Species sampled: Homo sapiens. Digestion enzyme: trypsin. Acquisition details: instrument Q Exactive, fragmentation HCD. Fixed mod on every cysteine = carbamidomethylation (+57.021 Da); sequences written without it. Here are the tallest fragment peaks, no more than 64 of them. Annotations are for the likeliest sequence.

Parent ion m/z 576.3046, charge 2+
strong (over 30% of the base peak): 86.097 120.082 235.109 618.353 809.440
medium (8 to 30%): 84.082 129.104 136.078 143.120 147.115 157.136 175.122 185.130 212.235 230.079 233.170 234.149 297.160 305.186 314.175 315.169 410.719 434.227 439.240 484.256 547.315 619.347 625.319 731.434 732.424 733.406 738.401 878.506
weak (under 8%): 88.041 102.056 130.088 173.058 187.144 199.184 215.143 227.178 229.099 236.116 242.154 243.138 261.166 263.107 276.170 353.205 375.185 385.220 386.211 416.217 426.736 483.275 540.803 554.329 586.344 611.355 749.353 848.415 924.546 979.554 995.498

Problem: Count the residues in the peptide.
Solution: 10 residues long.

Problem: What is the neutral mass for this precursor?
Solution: 1150.595 Da, i.e. (m/z − 1.00728) × 2.

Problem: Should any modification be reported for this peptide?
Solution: Modifications to report: none.

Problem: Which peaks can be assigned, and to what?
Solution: y1 = 175.122; y2 = 276.170; y3 = 439.240; y4 = 625.319; y5 = 738.401; y6 = 809.440; y8 = 979.554; b2 = 173.058; b3 = 230.079; internal GIA = 242.154; imm L/I = 86.097; imm D = 88.041; imm Y = 136.078

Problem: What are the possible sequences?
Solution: GDGIALWYTR
Estimated confidence: very strong

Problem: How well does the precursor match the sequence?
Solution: Computed m/z 576.2958, giving +15.2 ppm error.